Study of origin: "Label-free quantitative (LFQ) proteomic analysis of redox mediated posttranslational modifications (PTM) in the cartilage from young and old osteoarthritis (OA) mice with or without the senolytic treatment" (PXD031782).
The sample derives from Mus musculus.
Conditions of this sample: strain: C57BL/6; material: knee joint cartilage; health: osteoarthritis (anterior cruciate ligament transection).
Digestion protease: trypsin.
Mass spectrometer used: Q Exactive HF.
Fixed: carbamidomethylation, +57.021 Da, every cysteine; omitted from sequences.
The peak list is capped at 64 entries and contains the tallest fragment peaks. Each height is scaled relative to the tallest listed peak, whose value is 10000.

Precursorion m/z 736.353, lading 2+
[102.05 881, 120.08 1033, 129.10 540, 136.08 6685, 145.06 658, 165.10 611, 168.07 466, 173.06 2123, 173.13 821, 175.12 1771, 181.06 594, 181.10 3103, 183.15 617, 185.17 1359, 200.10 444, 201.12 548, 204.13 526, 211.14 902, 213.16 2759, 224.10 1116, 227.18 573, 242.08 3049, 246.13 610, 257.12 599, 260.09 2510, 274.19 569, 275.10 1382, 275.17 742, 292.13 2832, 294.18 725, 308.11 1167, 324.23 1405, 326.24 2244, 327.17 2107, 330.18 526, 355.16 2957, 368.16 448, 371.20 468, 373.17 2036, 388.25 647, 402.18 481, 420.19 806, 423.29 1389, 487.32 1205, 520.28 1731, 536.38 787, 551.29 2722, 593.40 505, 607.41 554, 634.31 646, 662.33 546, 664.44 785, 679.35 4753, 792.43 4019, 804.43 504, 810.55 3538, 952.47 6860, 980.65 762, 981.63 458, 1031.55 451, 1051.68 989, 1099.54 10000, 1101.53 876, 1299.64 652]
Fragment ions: 175.12 -> y1 +R | 274.19 -> y2 +V | 551.29 -> y4 +YN | 679.35 -> y5 +Q | 792.43 -> y6 +I | 952.47 -> y7 +C | 1099.54 -> y8 +F | 1299.64 -> y10 +SI | 173.06 -> b1 +(carb)-E | 260.09 -> b2 +S | 373.17 -> b3 +I | 371.20 -> y3-NH3 | 662.33 -> y5-NH3 | 242.08 -> b2-H2O | 355.16 -> b3-H2O | 145.06 -> a1 | 173.13 -> SI-CO internal | 201.12 -> SI internal | 292.13 -> QY internal | 308.11 -> FC internal | 402.18 -> CIQ internal | 120.08 -> Imm-F | 136.08 -> Imm-Y
Shortlist:
* (carb)-ESIFCIQYNVR (probable)
Formula: C64H98N18O20S; Theoretical neutral mass: 1470.6925 Da; Intensity explained: 59%; Backbone bonds with an ion: 9 of 10; Order taken from the database: Y8-N9